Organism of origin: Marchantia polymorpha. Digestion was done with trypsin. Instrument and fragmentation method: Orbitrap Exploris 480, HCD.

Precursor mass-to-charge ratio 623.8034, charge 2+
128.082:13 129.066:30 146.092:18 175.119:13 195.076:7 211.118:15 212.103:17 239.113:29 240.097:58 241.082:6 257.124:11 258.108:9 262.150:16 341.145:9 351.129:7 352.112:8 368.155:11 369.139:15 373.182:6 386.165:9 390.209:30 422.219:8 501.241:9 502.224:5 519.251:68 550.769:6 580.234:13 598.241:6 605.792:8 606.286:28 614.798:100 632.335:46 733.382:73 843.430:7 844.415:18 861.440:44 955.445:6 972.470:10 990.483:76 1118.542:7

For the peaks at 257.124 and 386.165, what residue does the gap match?
The residue mass of glutamate (E) is 129.043, which matches the gap of 129.041.

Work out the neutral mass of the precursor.
1245.592 Da, i.e. (m/z − 1.00728) × 2.

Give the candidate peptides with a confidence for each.
QQEQTIEQSR
Chance of being right: 99%

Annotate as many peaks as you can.
175.119 (y1), 262.150 (y2), 390.209 (y3), 519.251 (y4), 632.335 (y5), 733.382 (y6), 861.440 (y7), 990.483 (y8), 1118.542 (y9), 257.124 (b2), 386.165 (b3), 373.182 (y3-NH3), 501.241 (y4-H2O), 502.224 (y4-NH3), 843.430 (y7-H2O), 844.415 (y7-NH3), 422.219 (y7-H2O++), 972.470 (y8-H2O), 550.769 (y9-H2O++), 239.113 (b2-H2O), 240.097 (b2-NH3), 368.155 (b3-H2O), 369.139 (b3-NH3), 598.241 (b5-NH3), 614.798 (p-H2O++), 258.108 (int. QE)

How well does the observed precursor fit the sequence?
m/z (calc) = 623.8047; error = -2.2 ppm.

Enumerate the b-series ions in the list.
b2 and b3.

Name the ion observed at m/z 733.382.
At m/z 733.382: y6, corresponding to the last 6 residues (TIEQSR), charge 1+.